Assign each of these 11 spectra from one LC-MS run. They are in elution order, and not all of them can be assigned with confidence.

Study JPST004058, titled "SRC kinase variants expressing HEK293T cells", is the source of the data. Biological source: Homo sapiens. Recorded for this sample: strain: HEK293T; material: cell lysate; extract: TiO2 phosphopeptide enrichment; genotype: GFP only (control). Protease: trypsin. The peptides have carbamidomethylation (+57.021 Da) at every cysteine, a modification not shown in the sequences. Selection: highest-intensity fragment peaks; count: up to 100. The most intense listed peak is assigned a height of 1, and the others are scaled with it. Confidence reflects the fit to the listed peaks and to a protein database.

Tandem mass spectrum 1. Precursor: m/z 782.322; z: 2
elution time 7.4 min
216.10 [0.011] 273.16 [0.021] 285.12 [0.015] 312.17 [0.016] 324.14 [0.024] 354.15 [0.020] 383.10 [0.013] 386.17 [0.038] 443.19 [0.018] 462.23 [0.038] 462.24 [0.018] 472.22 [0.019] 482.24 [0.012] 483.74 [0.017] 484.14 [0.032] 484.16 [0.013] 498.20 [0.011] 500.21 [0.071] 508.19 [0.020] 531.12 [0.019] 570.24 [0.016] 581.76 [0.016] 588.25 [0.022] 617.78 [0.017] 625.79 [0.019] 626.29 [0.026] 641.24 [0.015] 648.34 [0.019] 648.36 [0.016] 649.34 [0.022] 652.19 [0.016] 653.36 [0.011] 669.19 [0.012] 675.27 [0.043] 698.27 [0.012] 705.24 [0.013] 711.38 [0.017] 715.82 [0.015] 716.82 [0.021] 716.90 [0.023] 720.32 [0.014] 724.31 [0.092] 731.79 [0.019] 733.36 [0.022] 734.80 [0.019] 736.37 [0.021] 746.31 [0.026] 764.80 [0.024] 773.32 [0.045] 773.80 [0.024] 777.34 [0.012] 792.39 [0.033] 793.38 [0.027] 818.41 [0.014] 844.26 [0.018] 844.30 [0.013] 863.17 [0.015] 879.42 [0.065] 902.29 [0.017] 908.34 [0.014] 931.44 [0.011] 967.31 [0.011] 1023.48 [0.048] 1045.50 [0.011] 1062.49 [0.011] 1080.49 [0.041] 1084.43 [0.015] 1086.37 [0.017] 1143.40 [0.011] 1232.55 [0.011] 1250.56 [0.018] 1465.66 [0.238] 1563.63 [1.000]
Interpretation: TNS[+79.9663]TGGSSGSSVGGGSGK
Certainty: 0.95
Competing matches: none in contention
Modified residues: phosphorylation on S3; Calculated monoisotopic mass: 1562.6210 Da; Observed mass: 1562.629 Da; Order not fixed by the main ion series: G9-S10, S11-V12, G13-K18
Marked peaks:
  216.10 b2
  273.16 y3-H2O
  285.12 b3-H3PO4
  383.10 b3
  386.17 b4-H3PO4
  443.19 b5-H3PO4
  462.23 y6
  483.74 y12(2+)
  484.14 b4
  500.21 b6-H3PO4
  625.79 y16-H3PO4(2+)
  626.29 y16-H3PO4(2+) M+1
  648.34 y8
  731.79 y17(2+)
  773.32 p-H2O(2+)
  773.80 p-NH3(2+)
  792.39 y10
  879.42 y11
  1023.48 y13
  1062.49 y14-H2O
  1080.49 y14
  1250.56 y16-H3PO4
  1563.63 p

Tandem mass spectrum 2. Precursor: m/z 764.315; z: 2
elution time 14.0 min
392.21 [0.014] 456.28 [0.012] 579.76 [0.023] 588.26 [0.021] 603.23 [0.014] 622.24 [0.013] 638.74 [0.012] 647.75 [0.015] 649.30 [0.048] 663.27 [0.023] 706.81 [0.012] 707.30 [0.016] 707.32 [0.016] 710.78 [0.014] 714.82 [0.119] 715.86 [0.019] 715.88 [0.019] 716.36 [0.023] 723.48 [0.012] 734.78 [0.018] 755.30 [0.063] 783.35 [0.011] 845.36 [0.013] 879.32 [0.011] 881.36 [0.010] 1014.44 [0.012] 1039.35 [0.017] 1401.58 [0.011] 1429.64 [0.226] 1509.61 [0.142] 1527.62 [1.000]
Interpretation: RPIS[+79.9663]DDDCPSASK
Certainty: 0.90
Competing matches: none in contention
Modified residues: phosphorylation on S4; Calculated monoisotopic mass: 1526.6072 Da; Observed mass: 1526.615 Da; Order not fixed by the main ion series: R1-D7, S10-K13
Marked peaks:
  392.21 y4
  638.74 b11-H2O(2+)
  649.30 y6
  755.30 p-H2O(2+)
  879.32 b7
  1039.35 b8

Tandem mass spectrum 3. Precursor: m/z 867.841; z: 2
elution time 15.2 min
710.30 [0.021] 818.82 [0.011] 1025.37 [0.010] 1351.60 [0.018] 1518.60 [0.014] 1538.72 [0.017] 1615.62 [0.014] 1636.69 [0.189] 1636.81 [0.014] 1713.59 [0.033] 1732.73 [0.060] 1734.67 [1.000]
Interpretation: SES[+79.9663]PCLRDS[+79.9663]PDRR
Certainty: 0.70
Competing matches: S[+79.9663]ESPCLRDS[+79.9663]PDRR, 0.15
Observed mass: 1733.667 Da
Marked peaks for the leading candidate:
  710.30 y5
  1025.37 b8
  1351.60 y10
  1518.60 y11
  1734.67 p

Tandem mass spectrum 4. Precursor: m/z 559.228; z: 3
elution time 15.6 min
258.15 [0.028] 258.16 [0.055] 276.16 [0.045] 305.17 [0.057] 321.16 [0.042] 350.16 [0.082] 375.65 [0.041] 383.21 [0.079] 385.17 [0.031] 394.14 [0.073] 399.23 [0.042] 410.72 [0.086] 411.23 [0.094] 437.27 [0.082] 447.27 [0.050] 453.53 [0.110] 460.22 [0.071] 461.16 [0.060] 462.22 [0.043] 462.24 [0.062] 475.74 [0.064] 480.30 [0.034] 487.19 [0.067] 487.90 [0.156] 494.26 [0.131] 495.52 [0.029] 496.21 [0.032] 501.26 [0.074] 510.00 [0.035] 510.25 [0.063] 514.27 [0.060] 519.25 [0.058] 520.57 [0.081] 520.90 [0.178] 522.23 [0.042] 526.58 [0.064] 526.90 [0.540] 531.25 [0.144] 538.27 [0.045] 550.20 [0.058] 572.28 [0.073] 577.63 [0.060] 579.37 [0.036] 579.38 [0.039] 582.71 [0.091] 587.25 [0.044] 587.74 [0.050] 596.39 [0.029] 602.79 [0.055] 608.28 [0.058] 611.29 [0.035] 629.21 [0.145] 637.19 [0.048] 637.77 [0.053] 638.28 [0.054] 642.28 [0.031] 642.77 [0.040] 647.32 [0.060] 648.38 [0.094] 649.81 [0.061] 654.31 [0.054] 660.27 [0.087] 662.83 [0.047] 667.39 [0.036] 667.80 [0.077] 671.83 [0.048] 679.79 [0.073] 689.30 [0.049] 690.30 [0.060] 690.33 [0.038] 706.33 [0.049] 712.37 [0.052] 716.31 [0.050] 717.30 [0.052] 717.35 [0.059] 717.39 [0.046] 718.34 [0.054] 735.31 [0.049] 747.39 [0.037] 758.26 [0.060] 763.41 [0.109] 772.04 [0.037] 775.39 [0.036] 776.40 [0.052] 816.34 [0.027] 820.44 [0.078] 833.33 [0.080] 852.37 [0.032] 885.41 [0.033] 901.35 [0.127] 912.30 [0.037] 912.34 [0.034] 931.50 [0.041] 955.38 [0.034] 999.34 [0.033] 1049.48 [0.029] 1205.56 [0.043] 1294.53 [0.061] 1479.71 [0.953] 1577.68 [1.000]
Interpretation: HKLTVS[+79.9663]DGES[+79.9663]GEEK
Certainty: 0.85
Competing matches: HKLT[+79.9663]VSDGES[+79.9663]GEEK, 0.05
Modified residues: phosphorylation on S6 and phosphorylation on S10; Calculated monoisotopic mass: 1674.6539 Da; Observed mass: 1674.662 Da; Order not fixed by the main ion series: H1-V5, S6-G8, G11-E12, E13-K14
Marked peaks for the leading candidate:
  258.15 y2-H2O
  276.16 y2
  410.72 b8-H3PO4(2+)
  462.22 y4
  531.25 y5-H3PO4
  579.37 b5
  587.25 b11-H3PO4(2+)
  629.21 y5
  648.38 b6-H3PO4
  660.27 y6-H3PO4
  717.30 y7-H3PO4
  758.26 y6
  763.41 b7-H3PO4
  820.44 b8-H3PO4
  912.30 y8-H2O
  999.34 y9-H3PO4

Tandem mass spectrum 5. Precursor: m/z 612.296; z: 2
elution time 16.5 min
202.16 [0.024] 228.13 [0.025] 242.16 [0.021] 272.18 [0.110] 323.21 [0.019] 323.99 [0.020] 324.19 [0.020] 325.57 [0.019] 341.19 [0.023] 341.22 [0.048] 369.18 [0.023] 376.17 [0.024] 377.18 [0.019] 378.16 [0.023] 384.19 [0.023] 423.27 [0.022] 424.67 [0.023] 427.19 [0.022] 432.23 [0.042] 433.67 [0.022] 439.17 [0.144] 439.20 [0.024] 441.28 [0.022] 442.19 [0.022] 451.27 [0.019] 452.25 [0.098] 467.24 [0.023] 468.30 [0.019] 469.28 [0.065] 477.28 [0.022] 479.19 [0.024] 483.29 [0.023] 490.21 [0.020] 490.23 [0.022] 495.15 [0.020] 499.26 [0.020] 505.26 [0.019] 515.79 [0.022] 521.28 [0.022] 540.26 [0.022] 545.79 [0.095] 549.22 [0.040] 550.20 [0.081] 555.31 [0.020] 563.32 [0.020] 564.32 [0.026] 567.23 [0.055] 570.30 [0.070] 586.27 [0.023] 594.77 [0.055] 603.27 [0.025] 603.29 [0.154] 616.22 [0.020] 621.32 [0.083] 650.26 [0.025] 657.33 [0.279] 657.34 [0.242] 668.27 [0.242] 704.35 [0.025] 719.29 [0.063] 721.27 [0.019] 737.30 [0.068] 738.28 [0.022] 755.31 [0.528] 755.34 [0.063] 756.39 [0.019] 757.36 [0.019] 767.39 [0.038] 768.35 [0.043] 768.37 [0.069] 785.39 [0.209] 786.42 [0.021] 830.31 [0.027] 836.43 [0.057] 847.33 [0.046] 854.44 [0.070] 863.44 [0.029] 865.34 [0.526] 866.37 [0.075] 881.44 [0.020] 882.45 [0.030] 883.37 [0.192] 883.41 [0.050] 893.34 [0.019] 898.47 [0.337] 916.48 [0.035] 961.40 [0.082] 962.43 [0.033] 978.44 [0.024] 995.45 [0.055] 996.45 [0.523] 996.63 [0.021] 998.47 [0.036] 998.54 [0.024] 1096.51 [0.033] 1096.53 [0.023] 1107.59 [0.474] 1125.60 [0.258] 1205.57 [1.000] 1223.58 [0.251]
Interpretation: QVLQSTQS[+79.9663]PR
Certainty: 0.99
Competing matches: none in contention
Modified residues: phosphorylation on S8; Calculated monoisotopic mass: 1222.5707 Da; Observed mass: 1222.577 Da; Order not fixed by the main ion series: Q1-V2, P9-R10
Marked peaks:
  228.13 b2
  272.18 y2
  323.21 b3-H2O
  324.19 b3-NH3
  341.19 y3-H3PO4
  341.22 b3
  378.16 y6(2+)
  433.67 y7-NH3(2+)
  439.17 y3
  441.28 a4
  442.19 y7(2+)
  451.27 b4-H2O
  452.25 b4-NH3
  469.28 b4
  490.21 y8-NH3(2+)
  549.22 y4-H2O
  550.20 y4-NH3
  567.23 y4
  570.30 y5-H3PO4
  603.29 p-H2O(2+)
  650.26 y5-H2O
  657.33 y6-H3PO4
  668.27 y5
  737.30 y6-H2O
  738.28 y6-NH3
  755.31 y6
  785.39 y7-H3PO4
  854.44 b8-H3PO4
  883.37 y7
  898.47 y8-H3PO4
  978.44 y8-H2O
  996.45 y8
  1223.58 p

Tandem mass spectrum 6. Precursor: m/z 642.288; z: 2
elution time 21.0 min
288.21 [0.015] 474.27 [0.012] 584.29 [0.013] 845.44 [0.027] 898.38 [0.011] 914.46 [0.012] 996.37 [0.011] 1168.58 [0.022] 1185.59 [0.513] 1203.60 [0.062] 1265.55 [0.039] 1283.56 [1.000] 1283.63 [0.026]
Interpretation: RDS[+79.9663]LEEGELR
Certainty: 0.90
Competing matches: none in contention
Modified residues: phosphorylation on S3; Calculated monoisotopic mass: 1282.5555 Da; Observed mass: 1282.561 Da; Order not fixed by the main ion series: R1-S3, L4-E6, G7-E8, L9-R10
Marked peaks:
  288.21 y2
  474.27 y4
  845.44 y7
  898.38 b8-H3PO4
  914.46 y8-H3PO4
  996.37 b8
  1283.56 p

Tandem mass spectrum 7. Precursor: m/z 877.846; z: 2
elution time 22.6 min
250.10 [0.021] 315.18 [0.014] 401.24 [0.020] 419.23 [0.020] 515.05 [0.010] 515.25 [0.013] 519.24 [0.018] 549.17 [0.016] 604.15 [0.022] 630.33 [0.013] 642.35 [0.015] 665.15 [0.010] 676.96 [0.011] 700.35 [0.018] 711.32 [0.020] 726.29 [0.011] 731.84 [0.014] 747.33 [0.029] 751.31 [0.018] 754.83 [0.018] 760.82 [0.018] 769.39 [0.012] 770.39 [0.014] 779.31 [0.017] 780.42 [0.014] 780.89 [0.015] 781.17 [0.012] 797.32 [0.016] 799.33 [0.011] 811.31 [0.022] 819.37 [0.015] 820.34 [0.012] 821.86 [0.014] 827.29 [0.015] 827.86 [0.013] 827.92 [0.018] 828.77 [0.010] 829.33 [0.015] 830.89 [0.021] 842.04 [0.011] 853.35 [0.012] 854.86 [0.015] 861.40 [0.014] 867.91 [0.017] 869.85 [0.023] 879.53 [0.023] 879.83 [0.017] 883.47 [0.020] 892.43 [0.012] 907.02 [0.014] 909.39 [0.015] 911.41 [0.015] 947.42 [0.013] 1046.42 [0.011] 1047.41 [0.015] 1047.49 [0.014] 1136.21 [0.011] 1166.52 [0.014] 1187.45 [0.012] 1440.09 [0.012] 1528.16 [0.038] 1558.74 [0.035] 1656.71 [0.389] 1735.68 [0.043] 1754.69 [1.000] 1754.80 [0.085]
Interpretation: RASS[+79.9663]DLSIASS[+79.9663]EEDK
Certainty: 0.30
Competing matches: RASSDLS[+79.9663]IASS[+79.9663]EEDK, 0.20; RASS[+79.9663]DLSIAS[+79.9663]SEEDK, 0.20; RASSDLS[+79.9663]IAS[+79.9663]SEEDK, 0.15
Observed mass: 1753.677 Da
Marked peaks for the leading candidate:
  315.18 b3
  747.33 y7-H3PO4
  779.31 b7-H2O
  797.32 b7
  827.29 y7-H2O
  883.47 b9-H3PO4
  947.42 y9-H3PO4
  1754.69 p

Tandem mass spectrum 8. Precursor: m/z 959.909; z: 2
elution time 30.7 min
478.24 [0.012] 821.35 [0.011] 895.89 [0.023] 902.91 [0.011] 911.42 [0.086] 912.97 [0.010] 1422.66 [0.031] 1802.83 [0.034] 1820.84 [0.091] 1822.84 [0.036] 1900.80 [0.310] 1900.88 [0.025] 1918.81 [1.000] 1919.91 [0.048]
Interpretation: EISS[+79.9663]PARPCSFEEAMK
Certainty: 0.30
Competing matches: EIS[+79.9663]SPARPCSFEEAMK, 0.30
Observed mass: 1917.803 Da
Marked peaks for the leading candidate:
  478.24 y4
  821.35 b7
  1422.66 y12
  1918.81 p

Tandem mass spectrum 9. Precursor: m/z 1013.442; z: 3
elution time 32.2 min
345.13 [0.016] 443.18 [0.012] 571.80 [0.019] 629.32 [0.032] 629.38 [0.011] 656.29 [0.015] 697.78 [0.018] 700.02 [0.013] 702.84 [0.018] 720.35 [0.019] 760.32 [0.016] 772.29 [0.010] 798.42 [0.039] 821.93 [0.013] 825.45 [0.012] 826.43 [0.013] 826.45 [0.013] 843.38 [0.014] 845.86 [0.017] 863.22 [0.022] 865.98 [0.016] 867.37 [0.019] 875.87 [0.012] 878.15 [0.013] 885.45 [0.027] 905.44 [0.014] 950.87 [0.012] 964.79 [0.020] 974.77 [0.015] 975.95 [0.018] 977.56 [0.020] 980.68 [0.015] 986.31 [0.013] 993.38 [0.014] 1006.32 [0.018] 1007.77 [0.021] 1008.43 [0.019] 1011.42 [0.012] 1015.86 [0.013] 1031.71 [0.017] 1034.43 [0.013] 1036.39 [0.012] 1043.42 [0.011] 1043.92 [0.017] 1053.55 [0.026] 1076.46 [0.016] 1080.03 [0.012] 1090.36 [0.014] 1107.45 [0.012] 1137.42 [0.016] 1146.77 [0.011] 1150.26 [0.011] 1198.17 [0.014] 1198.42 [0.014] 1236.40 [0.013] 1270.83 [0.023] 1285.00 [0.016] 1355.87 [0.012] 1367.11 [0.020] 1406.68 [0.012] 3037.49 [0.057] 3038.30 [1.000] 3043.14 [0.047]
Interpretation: IKEEEPVEVDSS[+79.9663]PPDS[+79.9663]PASSPCSPPLK
Certainty: 0.30
Competing matches: IKEEEPVEVDSS[+79.9663]PPDSPAS[+79.9663]SPCSPPLK, 0.15; IKEEEPVEVDSSPPDS[+79.9663]PAS[+79.9663]SPCSPPLK, 0.15; IKEEEPVEVDS[+79.9663]S[+79.9663]PPDSPASSPCSPPLK, 0.10
Observed mass: 3037.304 Da
Marked peaks for the leading candidate:
  629.32 b5
  760.32 b13(2+)
  798.42 y7
  825.45 b7
  843.38 y16-H3PO4(2+)
  885.45 y8
  993.38 y18(2+)
  1007.77 p-NH3(3+)
  1053.55 b9
  1107.45 y20(2+)
  3038.30 p

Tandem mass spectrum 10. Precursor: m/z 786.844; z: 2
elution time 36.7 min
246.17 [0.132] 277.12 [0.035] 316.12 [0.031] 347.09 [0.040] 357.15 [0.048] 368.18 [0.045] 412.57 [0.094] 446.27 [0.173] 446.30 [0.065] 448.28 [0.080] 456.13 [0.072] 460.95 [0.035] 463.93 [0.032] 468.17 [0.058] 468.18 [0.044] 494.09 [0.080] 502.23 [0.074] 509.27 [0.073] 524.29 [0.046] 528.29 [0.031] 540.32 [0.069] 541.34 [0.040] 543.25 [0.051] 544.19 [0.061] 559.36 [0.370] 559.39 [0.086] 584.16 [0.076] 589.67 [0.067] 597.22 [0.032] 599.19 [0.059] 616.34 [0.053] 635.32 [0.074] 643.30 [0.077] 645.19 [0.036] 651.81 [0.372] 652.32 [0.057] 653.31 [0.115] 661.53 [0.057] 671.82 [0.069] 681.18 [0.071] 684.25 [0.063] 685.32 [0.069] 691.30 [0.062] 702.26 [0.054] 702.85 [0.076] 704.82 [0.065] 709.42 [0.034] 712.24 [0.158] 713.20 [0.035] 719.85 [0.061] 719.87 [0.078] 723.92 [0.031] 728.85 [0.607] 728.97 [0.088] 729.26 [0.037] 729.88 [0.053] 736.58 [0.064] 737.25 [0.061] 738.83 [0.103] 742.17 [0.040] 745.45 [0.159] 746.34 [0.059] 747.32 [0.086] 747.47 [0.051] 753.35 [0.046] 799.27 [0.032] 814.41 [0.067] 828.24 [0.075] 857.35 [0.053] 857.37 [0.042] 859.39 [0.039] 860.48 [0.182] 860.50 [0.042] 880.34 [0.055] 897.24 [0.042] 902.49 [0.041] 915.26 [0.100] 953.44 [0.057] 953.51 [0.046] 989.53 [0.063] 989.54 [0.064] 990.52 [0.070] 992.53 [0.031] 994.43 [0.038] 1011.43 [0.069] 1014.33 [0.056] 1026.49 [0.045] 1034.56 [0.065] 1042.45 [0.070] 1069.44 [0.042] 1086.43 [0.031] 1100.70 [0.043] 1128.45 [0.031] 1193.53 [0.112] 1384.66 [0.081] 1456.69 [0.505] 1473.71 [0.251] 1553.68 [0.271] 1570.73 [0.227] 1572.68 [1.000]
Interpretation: ATS[+79.9663]DEEDSVLSIAR
Certainty: 0.90
Competing matches: AT[+79.9663]SDEEDSVLSIAR, 0.10
Modified residues: phosphorylation on S3; Calculated monoisotopic mass: 1571.6716 Da; Observed mass: 1571.673 Da; Order not fixed by the main ion series: A1-E5, S11-R14
Marked peaks for the leading candidate:
  357.15 b4-H3PO4
  446.27 y4
  541.34 y5-H2O
  559.36 y5
  584.16 b5
  651.81 y12-H3PO4(2+)
  713.20 b6
  745.45 y7
  860.48 y8
  897.24 b8-H2O
  915.26 b8
  989.53 y9
  1014.33 b9
  1572.68 p

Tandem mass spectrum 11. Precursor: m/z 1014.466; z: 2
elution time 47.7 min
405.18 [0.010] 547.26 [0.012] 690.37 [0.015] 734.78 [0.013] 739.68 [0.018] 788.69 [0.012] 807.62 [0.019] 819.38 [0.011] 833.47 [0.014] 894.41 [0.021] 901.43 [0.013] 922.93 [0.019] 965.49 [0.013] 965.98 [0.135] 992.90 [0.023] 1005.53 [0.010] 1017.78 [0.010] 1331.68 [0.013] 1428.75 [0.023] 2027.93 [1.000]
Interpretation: SPGS[+79.9663]PPGPELPIETALDDR
Certainty: 0.35
Competing matches: S[+79.9663]PGSPPGPELPIETALDDR, 0.25
Observed mass: 2026.917 Da
Marked peaks for the leading candidate:
  405.18 y3
  819.38 y7
  901.43 b10-H3PO4
  965.49 p-H3PO4(2+)
  2027.93 p